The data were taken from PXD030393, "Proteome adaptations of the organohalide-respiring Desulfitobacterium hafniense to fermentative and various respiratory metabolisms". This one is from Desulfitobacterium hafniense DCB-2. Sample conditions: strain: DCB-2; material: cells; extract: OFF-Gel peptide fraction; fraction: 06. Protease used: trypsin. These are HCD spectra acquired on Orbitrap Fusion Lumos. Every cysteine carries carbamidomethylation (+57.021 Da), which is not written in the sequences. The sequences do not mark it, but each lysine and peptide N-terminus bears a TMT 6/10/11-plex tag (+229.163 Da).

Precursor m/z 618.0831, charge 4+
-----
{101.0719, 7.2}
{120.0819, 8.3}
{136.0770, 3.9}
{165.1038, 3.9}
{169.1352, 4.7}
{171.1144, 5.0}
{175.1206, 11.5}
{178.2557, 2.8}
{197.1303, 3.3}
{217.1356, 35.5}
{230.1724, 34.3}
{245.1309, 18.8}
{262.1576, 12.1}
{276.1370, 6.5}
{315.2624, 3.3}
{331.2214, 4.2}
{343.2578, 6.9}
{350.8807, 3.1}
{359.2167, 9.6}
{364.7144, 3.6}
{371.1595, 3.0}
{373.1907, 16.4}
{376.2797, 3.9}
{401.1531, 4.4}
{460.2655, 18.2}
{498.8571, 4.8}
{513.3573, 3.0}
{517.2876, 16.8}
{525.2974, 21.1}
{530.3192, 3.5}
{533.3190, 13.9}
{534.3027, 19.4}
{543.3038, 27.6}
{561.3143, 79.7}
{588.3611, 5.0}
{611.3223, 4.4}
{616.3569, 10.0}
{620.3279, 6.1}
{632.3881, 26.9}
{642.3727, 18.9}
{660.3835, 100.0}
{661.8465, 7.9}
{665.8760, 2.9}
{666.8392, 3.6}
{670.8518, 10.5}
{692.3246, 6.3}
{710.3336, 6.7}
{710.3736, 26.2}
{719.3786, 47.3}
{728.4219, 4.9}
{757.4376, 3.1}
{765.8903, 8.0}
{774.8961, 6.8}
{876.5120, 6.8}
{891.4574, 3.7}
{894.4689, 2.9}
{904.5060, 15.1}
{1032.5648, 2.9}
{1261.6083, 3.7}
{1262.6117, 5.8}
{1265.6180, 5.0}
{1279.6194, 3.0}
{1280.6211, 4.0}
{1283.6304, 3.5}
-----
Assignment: ETTVPFQPTGDKP[Oxidation]VYCR [0.70]
Measured neutral mass: 2468.303 Da
Matched peaks: 101.0719 is immonium Q | 120.0819 is immonium F | 136.0770 is immonium Y | 169.1352 is internal VP-CO | 175.1206 is y1 | 197.1303 is internal VP | 217.1356 is internal PF-CO | 230.1724 is cleaved tag | 245.1309 is internal PF | 276.1370 is internal FQ | 331.2214 is a1 | 359.2167 is b1 | 371.1595 is internal PTGD | 373.1907 is internal PFQ | 460.2655 is b2 | 530.3192 is internal GDK | 533.3190 is a3 | 534.3027 is y6++ | 543.3038 is b3-H2O | 561.3143 is b3 | 611.3223 is y8-H2O++ | 620.3279 is y8++ | 632.3881 is a4 | 642.3727 is b4-H2O | 660.3835 is b4 | 661.8465 is y9-H2O++ | 670.8518 is y9++ | 710.3336 is y5 | 710.3736 is y10-H2O++ | 719.3786 is y10++ | 728.4219 is internal PTGDK | 757.4376 is b5 | 774.8961 is y11-NH3++ | 876.5120 is a6 | 904.5060 is b6 | 1032.5648 is b7